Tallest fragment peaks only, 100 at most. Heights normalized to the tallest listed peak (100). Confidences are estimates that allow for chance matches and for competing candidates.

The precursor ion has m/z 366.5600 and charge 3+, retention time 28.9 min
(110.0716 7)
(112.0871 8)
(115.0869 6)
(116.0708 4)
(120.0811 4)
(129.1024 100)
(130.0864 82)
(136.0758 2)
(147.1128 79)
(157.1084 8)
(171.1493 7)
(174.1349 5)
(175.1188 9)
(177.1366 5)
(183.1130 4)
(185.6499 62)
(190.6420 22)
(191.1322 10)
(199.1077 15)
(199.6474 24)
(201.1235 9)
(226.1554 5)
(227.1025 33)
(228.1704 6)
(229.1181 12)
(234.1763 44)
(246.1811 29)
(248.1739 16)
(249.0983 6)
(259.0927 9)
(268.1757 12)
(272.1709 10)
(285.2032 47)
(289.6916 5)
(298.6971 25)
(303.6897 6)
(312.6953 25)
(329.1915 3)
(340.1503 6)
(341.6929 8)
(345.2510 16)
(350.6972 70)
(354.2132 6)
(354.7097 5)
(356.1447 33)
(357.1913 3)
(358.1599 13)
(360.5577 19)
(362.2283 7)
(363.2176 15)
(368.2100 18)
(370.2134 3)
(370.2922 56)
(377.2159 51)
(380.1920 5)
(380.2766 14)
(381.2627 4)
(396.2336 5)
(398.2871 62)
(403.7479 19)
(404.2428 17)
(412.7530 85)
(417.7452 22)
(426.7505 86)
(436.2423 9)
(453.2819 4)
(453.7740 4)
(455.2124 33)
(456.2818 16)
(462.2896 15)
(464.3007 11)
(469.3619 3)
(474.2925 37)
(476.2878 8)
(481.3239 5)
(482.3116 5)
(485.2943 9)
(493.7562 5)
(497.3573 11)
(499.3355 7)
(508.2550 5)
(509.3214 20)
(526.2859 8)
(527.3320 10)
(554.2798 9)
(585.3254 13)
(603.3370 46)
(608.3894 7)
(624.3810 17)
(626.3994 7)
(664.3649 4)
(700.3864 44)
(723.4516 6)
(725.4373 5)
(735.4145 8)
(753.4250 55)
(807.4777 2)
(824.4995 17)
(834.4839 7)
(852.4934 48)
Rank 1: RKLPEEVVK
Est. probability: 99%
Mods: none | Formula: C49H88N14O14 | Calculated mass: 1096.6604 Da | Precursor error: -2.1 ppm | Bonds covered: 7 of 8 | Species: Homo sapiens | Neutral mass: 1096.658 Da | Order taken from the database: R1-K2
Peak annotations:
* 112.0871 = imm(R-NH3)
* 129.1024 = y_1-H2O
* 130.0864 = y_1-NH3
* 147.1128 = y_1
* 190.6420 = b_3-H2O²⁺
* 191.1322 = b_3-NH3²⁺
* 199.1077 = int PE-CO
* 199.6474 = b_3²⁺
* 201.1235 = int EV-CO
* 227.1025 = int PE
* 228.1704 = y_2-H2O
* 229.1181 = int EV
* 246.1811 = y_2
* 248.1739 = b_4²⁺
* 259.0927 = int EE
* 268.1757 = b_2-NH3
* 285.2032 = b_2
* 303.6897 = b_5-H2O²⁺
* 312.6953 = b_5²⁺
* 340.1503 = int EEV-H2O
* 341.6929 = y_6-H2O²⁺
* 345.2510 = y_3
* 350.6972 = y_6²⁺
* 356.1447 = int PEE
* 358.1599 = int EEV
* 360.5577 = p-H2O³⁺
* 368.2100 = b_6-H2O²⁺
* 370.2922 = a_3
* 377.2159 = b_6²⁺
* 380.2766 = b_3-H2O
* 381.2627 = b_3-NH3
* 398.2871 = b_3
* 417.7452 = b_7-H2O²⁺
* 426.7505 = b_7²⁺
* 455.2124 = int PEEV
* 456.2818 = y_4-H2O
* 474.2925 = y_4
* 476.2878 = b_8²⁺
* 554.2798 = int PEEVV
* 585.3254 = y_5-H2O
* 603.3370 = y_5
* 624.3810 = b_5
* 700.3864 = y_6
* 735.4145 = b_6-H2O
* 753.4250 = b_6
* 824.4995 = a_7
* 834.4839 = b_7-H2O
* 852.4934 = b_7

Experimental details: In terms of species, the sample is from Homo sapiens. Peptide fragmentation: HCD.